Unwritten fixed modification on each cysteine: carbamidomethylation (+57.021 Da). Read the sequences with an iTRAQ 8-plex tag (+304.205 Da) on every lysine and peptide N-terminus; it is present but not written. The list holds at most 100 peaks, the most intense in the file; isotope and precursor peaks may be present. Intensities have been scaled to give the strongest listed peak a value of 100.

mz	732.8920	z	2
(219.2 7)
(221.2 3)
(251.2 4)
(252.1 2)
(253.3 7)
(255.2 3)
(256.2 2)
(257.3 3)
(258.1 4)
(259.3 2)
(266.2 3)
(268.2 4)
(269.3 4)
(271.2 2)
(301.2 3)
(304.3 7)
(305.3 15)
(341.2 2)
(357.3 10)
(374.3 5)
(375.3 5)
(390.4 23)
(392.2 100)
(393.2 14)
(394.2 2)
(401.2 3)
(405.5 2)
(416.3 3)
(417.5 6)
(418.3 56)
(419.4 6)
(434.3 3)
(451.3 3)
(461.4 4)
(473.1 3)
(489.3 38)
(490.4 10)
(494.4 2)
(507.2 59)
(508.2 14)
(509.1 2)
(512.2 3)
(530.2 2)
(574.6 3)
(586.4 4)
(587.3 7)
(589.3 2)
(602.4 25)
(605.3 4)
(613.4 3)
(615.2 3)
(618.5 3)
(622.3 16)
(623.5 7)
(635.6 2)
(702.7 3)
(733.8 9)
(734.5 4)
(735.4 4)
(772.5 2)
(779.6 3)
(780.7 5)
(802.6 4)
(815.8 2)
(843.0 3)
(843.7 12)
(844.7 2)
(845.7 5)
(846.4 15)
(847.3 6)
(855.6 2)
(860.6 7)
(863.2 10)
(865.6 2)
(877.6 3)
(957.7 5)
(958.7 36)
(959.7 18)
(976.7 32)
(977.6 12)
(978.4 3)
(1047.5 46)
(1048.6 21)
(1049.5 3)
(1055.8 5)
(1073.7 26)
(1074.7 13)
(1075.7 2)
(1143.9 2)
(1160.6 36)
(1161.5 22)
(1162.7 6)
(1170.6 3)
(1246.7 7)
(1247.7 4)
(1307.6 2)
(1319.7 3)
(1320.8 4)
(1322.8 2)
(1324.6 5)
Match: IALQLDDGCR (high, 99%)
Chemical formula: C54[13C]7H105N18[15N]O20S; Theoretical neutral mass: 1463.7709 Da; Mass error: -1.0 ppm; Protein: Tether containing UBX domain for GLUT4 (Aspscr1, A6HLH6); Location: 94-103; Measured neutral mass: 1463.769 Da; Stretches of unproven order: Q4-L5, G8-R10
Marked peaks: {"390.4": "a1", "392.2": "y3", "393.2": "y3 M+1", "418.3": "b1", "419.4": "b1 M+1", "461.4": "a2", "489.3": "b2", "490.4": "b2 M+1", "507.2": "y4", "508.2": "y4 M+1", "574.6": "a3", "602.4": "b3", "605.3": "y5-NH3", "622.3": "y5", "843.7": "b5", "844.7": "b5 M+1", "846.4": "y7-NH3", "847.3": "y7-NH3 M+1", "863.2": "y7", "958.7": "b6", "959.7": "b6 M+1", "976.7": "y8", "977.6": "y8 M+1", "1047.5": "y9", "1048.6": "y9 M+1", "1073.7": "b7", "1074.7": "b7 M+1"}

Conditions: Sample source (organism): Rattus rattus. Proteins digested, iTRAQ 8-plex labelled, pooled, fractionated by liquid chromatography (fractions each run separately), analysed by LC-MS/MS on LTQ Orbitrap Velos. Experimental condition: material: INS-1E insulinoma cells; strain: INS-1E. Digestion: trypsin. MS instrument: LTQ Orbitrap Velos | fragmentation: CID. Expect fragment mass errors of up to 0.5 m/z.